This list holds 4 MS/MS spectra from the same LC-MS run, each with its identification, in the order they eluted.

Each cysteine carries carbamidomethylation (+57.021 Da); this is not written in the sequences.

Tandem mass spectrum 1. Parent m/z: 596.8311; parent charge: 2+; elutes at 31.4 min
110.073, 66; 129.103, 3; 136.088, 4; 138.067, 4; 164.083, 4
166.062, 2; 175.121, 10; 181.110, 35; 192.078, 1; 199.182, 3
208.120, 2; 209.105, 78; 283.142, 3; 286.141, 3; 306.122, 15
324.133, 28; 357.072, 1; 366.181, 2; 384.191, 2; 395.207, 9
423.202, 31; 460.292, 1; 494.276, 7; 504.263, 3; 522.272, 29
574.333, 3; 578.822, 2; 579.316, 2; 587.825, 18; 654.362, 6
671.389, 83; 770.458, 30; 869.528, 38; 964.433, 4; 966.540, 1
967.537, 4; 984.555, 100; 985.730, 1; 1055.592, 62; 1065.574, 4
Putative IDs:
#1 HADVVPNATIR	99%
Modifications: none
Calculated mass: 1191.6360 Da
Order not fixed by the main ion series: A8-I10
Assignments: 110.073 imm H, 175.121 y(1), 181.110 a(2), 209.105 b(2), 283.142 internal PNA, 286.141 internal ADV, 306.122 b(3)-18, 324.133 b(3), 384.191 internal PNAT, 395.207 a(4), 423.202 b(4), 460.292 y(4), 494.276 a(5), 504.263 b(5)-18, 522.272 b(5), 574.333 y(5), 587.825 parent-18^2, 654.362 y(6)-17, 671.389 y(6), 770.458 y(7), 869.528 y(8), 966.540 y(9)-18, 967.537 y(9)-17, 984.555 y(9), 1055.592 y(10)

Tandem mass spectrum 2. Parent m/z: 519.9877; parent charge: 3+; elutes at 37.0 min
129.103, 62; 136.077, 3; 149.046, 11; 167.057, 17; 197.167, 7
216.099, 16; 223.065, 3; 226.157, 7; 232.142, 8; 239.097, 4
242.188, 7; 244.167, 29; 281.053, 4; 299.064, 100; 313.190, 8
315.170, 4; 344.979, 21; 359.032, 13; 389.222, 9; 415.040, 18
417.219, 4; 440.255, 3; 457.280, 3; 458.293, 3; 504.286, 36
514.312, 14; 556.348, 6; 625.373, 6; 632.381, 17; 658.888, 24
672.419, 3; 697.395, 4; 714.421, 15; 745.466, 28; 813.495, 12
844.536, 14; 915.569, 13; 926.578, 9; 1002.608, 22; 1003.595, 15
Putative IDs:
#1 KITNVSAVIKPYPK	99%
Modifications: none
Calculated mass: 1556.9290 Da
Order not fixed by the main ion series: K1-I2, T3-N4, P11-Y12, P13-K14
Assignments: 129.103 y(1)-18, 136.077 imm Y, 216.099 internal TN, 226.157 y(2)-18, 242.188 b(2), 244.167 y(2), 313.190 b(6)-18^2, 315.170 internal TNV, 389.222 y(3)-18, 440.255 b(4)-17, 457.280 b(4), 458.293 y(8)^2, 504.286 y(4), 514.312 parent-17^3, 556.348 b(5), 625.373 b(6)-18, 632.381 y(5), 658.888 y(12)^2, 697.395 b(7)-17, 714.421 b(7), 745.466 y(6), 813.495 b(8), 844.536 y(7), 915.569 y(8), 926.578 b(9), 1002.608 y(9)

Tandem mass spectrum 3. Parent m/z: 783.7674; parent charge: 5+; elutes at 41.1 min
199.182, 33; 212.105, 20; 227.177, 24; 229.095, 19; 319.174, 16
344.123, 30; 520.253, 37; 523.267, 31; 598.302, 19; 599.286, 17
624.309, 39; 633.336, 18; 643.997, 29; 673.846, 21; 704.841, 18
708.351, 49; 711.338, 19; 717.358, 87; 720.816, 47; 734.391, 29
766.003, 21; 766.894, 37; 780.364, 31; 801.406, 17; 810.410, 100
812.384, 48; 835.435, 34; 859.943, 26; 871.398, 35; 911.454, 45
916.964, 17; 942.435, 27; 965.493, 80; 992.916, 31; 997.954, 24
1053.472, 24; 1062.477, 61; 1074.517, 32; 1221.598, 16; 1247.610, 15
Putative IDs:
#1 YRTLLEGEESRM(ox)SGECAPNVSVSVSTSHTTISGGGSR	90%
Modifications: oxidation on M12
Calculated mass: 3913.8171 Da
From protein: Keratin, type II cytoskeletal 1 (KRT1, P04264)
Order not fixed by the main ion series: Y1-A17, S25-H28, S32-G34, G35-R37
Assignments: 199.182 internal LL-28, 212.105 internal PN, 227.177 internal LL, 319.174 y(3), 520.253 y(6), 624.309 y(13)^2, 633.336 y(7), 643.997 y(20)^3, 673.846 y(14)^2, 708.351 y(15)-18^2, 717.358 y(15)^2, 734.391 y(8), 766.894 y(16)^2, 780.364 parent-17^5, 801.406 y(17)-18^2, 810.410 y(17)^2, 835.435 y(9), 859.943 y(18)^2, 916.964 y(19)^2, 965.493 y(20)^2, 1074.517 b(9)-17, 1247.610 y(13)

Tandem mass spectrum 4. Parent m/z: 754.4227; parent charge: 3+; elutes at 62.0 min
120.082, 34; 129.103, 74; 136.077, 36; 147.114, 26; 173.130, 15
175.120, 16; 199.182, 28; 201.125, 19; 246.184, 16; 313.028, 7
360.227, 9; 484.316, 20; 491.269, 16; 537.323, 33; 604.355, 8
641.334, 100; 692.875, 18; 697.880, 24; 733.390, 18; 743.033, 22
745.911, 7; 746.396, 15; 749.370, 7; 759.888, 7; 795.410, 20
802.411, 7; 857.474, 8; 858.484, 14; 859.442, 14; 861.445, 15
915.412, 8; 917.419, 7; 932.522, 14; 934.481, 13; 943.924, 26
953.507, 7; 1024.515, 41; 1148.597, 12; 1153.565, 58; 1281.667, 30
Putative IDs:
#1 (ac)-KQDLARLLKEYQELMNVK	99%
Modifications: acetylation on the N-terminus
Calculated mass: 2260.2249 Da
Order not fixed by the main ion series: K1-L7
Assignments: 129.103 y(1)-18, 136.077 imm Y, 147.114 y(1), 246.184 y(2), 360.227 y(3), 484.316 internal LLKE, 491.269 y(4), 604.355 y(5), 641.334 y(10)^2, 697.880 y(11)^2, 733.390 y(6), 745.911 y(12)-17^2, 861.445 y(7), 1024.515 y(8), 1153.565 y(9), 1281.667 y(10)

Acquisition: organism=Homo sapiens. Fragmentation by HCD.